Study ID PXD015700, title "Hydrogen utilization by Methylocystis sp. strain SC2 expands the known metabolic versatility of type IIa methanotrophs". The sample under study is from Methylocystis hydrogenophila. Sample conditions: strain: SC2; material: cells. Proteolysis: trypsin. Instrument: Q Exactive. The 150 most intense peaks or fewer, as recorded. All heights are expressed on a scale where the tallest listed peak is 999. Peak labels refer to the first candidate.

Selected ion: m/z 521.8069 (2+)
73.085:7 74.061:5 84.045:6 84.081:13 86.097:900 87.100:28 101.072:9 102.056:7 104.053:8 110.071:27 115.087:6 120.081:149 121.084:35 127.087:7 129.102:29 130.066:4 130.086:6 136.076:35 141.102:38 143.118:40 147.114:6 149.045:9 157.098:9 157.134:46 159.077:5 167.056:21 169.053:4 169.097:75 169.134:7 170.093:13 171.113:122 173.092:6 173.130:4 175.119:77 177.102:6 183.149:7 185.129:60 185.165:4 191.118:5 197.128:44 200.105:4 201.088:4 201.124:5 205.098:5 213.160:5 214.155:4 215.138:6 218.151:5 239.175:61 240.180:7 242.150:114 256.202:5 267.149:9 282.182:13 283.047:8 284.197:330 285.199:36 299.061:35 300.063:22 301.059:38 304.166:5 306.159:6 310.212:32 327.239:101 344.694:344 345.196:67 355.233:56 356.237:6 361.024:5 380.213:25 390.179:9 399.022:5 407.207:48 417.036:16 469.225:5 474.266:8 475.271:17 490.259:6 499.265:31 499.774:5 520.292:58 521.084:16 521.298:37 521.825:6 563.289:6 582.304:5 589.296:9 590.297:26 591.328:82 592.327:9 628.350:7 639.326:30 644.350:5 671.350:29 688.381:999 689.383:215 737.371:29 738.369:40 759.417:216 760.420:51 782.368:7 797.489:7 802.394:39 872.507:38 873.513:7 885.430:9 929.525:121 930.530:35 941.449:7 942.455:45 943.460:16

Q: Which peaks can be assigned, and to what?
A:
74.061 → immonium T
86.097 → immonium L/I
87.100 → immonium L/I iso1
104.053 → immonium M
141.102 → int. AP-CO
143.118 → a2
157.134 → int. LA-CO
169.097 → int. AP
171.113 → b2
175.119 → y1
185.129 → int. LA
197.128 → int. IT-H2O
215.138 → int. IT
242.150 → int. GLA
256.202 → a3
282.182 → int. LAP
284.197 → b3
285.199 → b3 iso1
306.159 → y2
327.239 → a4
344.694 → y6++
345.196 → y6++ iso1
355.233 → b4
356.237 → b4 iso1
380.213 → y7++
390.179 → y3-NH3
407.207 → y3
591.328 → y5
592.327 → y5 iso1
671.350 → y6-NH3
688.381 → y6
689.383 → y6 iso1
759.417 → y7
760.420 → y7 iso1
872.507 → y8
873.513 → y8 iso1
929.525 → y9
930.530 → y9 iso1

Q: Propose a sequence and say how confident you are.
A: LGLAPAITMR 99%

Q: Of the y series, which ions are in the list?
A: y1, y2, y3, y5, y6, y7, y8 and y9.

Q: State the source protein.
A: DNA topoisomerase 1 (topA, A0A9W6LSQ6, Methylocystis echinoides), residues 273 to 282; it is shared, with other genes numbering 1.

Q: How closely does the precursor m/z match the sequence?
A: Calc. m/z 521.8075, error -1.2 ppm.